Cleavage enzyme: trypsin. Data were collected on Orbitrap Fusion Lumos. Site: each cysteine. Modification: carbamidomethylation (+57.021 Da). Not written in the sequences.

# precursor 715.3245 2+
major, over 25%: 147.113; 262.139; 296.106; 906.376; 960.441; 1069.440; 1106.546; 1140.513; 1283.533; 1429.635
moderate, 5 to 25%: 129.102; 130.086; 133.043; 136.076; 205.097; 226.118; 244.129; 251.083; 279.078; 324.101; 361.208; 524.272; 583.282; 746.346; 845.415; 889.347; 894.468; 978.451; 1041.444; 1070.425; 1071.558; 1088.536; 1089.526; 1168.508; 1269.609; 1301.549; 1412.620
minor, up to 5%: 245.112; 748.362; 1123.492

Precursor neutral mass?
Mass (neutral) 1428.634 Da, computed as (m/z − 1.00728) × 2.

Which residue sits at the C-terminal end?
K (lysine).

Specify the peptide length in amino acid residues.
Residue count: 11.

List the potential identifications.
CYPDRVDYVDK
Certainty: almost certain

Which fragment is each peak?
y1-H2O+ at 129.102; y1-NH3+ at 130.086; a1+ at 133.043; imm. Y at 136.076; y1+ at 147.113; y2-H2O+ at 244.129; y2-NH3+ at 245.112; y2+ at 262.139; a2+ at 296.106; b2+ at 324.101; y3+ at 361.208; y4+ at 524.272; internal PDRVD at 583.282; internal PDRVDY at 746.346; b7-NH3+ at 889.347; y7+ at 894.468; b7+ at 906.376; a8+ at 1041.444; b8+ at 1069.440; y9-H2O+ at 1088.536; y9-NH3+ at 1089.526; y9+ at 1106.546; a9+ at 1140.513; b9+ at 1168.508; y10+ at 1269.609; b10+ at 1283.533; parent+ at 1429.635